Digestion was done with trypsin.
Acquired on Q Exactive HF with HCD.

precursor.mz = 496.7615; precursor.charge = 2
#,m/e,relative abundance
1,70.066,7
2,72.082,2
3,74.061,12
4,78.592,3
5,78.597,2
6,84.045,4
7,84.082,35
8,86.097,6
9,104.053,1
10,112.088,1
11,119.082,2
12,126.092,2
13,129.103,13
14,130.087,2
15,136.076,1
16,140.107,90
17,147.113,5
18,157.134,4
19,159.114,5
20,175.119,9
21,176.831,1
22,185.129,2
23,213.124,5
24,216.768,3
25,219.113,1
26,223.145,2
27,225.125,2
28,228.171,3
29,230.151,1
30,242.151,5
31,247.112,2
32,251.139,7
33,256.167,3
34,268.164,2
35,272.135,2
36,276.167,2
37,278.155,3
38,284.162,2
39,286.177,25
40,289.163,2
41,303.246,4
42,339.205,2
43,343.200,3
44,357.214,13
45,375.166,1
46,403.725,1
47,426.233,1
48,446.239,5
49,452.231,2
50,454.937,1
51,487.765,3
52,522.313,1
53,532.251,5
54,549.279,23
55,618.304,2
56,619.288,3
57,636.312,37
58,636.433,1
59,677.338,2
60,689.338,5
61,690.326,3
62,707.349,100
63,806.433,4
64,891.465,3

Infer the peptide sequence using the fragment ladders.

Precursor m/z = 496.7615, charge = 2+, neutral mass = 991.508 Da.

Beginning at water plus a proton (19.018), read the y ions from the C-terminus:
y1 175.119: +156.101 = R
y2 289.163: +114.044 = N
y3 452.231: +163.068 = Y
y4 549.279: +97.048 = P
y5 636.312: +87.033 = S
y6 707.349: +71.037 = A
y? 891.465: +184.116 = a gap, perhaps A + L/I
Last y ion to MH+: 101.05 = T

b series from the N-terminal end, starting value H+ (1.007):
b? 286.177: +285.170 = a gap of unknown composition
b? 357.214: +71.037 = A

Combined: T[184.116 Da]ASPYNR. These steps give only the mass of each gap.

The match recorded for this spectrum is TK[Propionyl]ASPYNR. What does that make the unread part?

- K[Propionyl]: calculated 184.121, observed 184.116
Whole peptide: calculated 991.509 Da, measured 991.508.

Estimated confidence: 90%
Fragment matches: y1 at 175.119; y2 at 289.163; y3 at 452.231; y4 at 549.279; y5 at 636.312; y6 at 707.349; y7 at 891.465; y7++ at 446.239; b2 at 286.177; b3 at 357.214; y2-NH3 at 272.135; y4-NH3 at 532.251; y5-H2O at 618.304; y5-NH3 at 619.288; y6-H2O at 689.338; y6-NH3 at 690.326; b2-H2O at 268.164; b3-H2O at 339.205; b4-H2O at 426.233; a1 at 74.061; K[Propionyl]A-CO internal at 228.171; K[Propionyl]A internal at 256.167; K[Propionyl]AS internal at 343.200; PYN internal at 375.166; Imm-P at 70.066; Imm-R-NH3 at 112.088; Imm-Y at 136.076